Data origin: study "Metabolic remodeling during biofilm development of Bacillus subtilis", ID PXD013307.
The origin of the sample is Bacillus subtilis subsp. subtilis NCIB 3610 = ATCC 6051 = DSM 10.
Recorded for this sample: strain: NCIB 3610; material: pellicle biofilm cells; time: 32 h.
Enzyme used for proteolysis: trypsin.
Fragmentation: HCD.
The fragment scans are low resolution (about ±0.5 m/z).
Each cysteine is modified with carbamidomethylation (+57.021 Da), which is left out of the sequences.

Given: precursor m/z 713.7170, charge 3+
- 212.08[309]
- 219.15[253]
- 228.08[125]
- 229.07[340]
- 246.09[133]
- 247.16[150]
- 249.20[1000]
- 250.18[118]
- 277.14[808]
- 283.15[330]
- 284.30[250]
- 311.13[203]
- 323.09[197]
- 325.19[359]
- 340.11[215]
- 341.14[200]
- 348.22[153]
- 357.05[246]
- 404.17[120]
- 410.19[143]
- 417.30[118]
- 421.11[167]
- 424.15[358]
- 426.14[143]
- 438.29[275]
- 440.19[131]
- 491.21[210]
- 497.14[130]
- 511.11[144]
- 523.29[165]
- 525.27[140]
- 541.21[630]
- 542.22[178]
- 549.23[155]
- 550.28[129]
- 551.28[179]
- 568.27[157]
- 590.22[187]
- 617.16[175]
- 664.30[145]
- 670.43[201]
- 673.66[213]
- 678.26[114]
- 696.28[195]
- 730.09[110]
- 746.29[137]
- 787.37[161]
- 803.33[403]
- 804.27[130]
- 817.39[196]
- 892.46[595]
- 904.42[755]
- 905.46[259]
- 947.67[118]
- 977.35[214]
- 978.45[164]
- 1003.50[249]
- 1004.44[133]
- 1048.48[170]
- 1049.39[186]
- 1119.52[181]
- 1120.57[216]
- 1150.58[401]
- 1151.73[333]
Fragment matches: y3 at 421.11; y4 at 549.23; y5 at 678.26; y8 at 977.35; y9 at 1048.48; y10 at 1119.52; y11(2+) at 617.16; y12(2+) at 673.66; y13(2+) at 730.09; y16(2+) at 892.46; b2 at 229.07; b3 at 357.05; b9(2+) at 511.11; y3-17 at 404.17; b2-17 at 212.08; b3-17 or y5(2+) at 340.11; b6-17 or y12-18(2+) at 664.30; y8 isotope at 978.45
ID: NNQPINILLAAGELEQHHK (confident)
Modified residues: none | Backbone bonds with an ion: 11 of 18 | Protein match: Ferri-bacillibactin esterase BesA (besA, O32102) | Organism: Bacillus subtilis | Residues whose order the peaks leave open: P4-N6, G12-L14, H17-K19